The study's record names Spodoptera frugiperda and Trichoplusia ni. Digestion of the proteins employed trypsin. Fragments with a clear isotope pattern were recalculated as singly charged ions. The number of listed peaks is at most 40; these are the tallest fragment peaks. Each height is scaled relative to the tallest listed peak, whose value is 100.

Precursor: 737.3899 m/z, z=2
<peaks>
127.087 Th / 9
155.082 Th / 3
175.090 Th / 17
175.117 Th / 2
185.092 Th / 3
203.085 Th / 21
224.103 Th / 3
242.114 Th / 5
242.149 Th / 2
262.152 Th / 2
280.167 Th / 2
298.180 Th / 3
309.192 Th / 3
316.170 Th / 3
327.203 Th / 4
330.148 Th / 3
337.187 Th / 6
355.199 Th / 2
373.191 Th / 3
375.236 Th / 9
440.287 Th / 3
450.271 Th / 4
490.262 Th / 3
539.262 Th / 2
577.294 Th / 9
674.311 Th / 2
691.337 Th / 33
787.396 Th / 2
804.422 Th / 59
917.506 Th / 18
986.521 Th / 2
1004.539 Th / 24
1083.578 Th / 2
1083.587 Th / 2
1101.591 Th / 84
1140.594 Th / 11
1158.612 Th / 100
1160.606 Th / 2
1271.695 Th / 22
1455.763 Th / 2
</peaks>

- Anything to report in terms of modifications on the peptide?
  Modifications to report: none.

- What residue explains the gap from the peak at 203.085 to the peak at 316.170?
  Observed 113.085, residue mass 113.084, matched to leucine or isoleucine (L/I).

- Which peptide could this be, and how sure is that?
    AMIGPSILNSDLSR, probability 0.99

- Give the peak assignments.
  y1 175.117
y2 262.152
y3 375.236
y4 490.262
y5 577.294
y6 691.337
y7 804.422
y8 917.506
y9 1004.539
y10 1101.591
y11 1158.612
y12 1271.695
b2 203.085
b3 316.170
b4 373.191
y6-NH3 674.311
y7-NH3 787.396
y9-H2O 986.521
y10-H2O 1083.578
y11-H2O 1140.594
b6-H2O 539.262
a2 175.090
int(GP-CO) 127.087
int(GP) 155.082
int(PS) 185.092
int(GPS-H2O) 224.103
int(GPS) 242.114
int(IGPS) 355.199

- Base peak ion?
  m/z: 1158.612 | Ion: y11 | Description: the last 11 residues (GPSILNSDLSR), charge 1+